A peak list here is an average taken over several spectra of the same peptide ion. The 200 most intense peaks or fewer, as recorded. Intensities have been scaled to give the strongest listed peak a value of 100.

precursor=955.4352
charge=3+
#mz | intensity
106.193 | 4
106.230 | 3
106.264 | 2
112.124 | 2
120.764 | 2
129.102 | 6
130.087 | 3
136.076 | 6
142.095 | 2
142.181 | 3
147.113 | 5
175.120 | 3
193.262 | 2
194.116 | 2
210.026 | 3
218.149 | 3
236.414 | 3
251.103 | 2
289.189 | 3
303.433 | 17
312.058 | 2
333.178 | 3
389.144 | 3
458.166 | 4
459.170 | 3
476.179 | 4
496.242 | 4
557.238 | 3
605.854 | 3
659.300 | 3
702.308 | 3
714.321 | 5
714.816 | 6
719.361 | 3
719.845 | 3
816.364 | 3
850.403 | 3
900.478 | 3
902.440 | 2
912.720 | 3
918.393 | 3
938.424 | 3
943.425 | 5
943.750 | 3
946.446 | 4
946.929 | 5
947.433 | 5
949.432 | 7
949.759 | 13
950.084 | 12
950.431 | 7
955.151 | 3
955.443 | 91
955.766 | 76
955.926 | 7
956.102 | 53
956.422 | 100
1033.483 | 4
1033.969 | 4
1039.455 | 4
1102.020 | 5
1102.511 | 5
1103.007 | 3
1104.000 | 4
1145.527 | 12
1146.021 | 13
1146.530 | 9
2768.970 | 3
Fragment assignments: y1 +K (147.11) | y3 +GE (333.18) | y4 +Y (496.24) | y5 +Y (659.30) | y7 +LK (900.48) | y12++ (719.36) | y17++ (1033.48) | y18++ +H (1102.02) | y19++ +S (1145.53) | b3 +Q[Gln->pyro-Glu]NY (389.14) | b4 +S (476.18) | b12++ (714.32) | b16++ (918.39) | b18++ +EL (1039.46) | y1-H2O (129.10) | y1-NH3 (130.09) | b4-H2O (458.17) | b5-H2O (557.24) | prec-H2O+++ (949.43) | prec+++ (955.44) | YS internal (251.10) | Y immonium (136.08) | b4-H2O isotope (459.17) | b12++ isotope (714.82) | prec-H2O+++ isotope (949.76) | prec-H2O+++ 2nd isotope (950.08) | prec-H2O+++ 3rd isotope (950.43) | prec+++ isotope (955.77) | prec+++ 2nd isotope (956.10) | prec+++ 3rd isotope (956.42) | y17++ isotope (1033.97) | y18++ isotope (1102.51) | y18++ 2nd isotope (1103.01) | y19++ isotope (1146.02) | y19++ 2nd isotope (1146.53)
Putative peptide: Q[Gln->pyro-Glu]NYSVSHNGRWDYGTSELKYYGEK, near certain
PTMs: cyclisation to pyroglutamate on Q1
Formula: C128H178N34O42
Explained intensity: 80%
From protein: Colicin I receptor (cirA, P17315)
Organism: Escherichia coli

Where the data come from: Taxonomy: Escherichia coli. Which fragmentation method? HCD.